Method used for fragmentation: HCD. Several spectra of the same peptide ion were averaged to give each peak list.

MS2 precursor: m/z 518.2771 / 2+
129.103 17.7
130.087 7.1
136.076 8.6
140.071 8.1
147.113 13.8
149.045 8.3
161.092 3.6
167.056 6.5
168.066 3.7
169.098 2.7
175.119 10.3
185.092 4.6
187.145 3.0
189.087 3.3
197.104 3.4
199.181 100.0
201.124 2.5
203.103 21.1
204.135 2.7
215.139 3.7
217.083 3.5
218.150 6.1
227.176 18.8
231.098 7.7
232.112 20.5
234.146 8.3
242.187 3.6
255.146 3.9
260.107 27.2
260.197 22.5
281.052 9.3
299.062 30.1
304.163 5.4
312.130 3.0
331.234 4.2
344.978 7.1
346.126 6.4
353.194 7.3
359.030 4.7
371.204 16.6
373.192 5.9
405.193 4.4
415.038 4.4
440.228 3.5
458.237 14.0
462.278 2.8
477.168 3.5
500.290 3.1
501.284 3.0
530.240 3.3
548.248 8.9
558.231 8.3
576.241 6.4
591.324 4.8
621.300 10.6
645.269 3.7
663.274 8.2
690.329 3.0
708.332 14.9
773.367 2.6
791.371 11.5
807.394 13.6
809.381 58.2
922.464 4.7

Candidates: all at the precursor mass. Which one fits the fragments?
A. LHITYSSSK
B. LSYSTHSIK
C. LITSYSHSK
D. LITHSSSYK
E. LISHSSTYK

C. b and y ions matched: 3 for A, 4 for B, 10 for C, 6 for D and 5 for E.

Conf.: 0.99
Interpreted peaks:
147.113 y1
234.146 y2
371.204 y3
458.237 y4
621.300 y5
708.332 y6
809.381 y7
405.193 y7 2+
922.464 y8
227.176 b2
129.103 y1-H2O
130.087 y1-NH3
353.194 y3-H2O
440.228 y4-H2O
791.371 y7-H2O
199.181 a2
161.092 internal TS-CO
187.145 internal IT-CO
189.087 internal TS
215.139 internal IT
312.130 internal SHS
136.076 imm. Y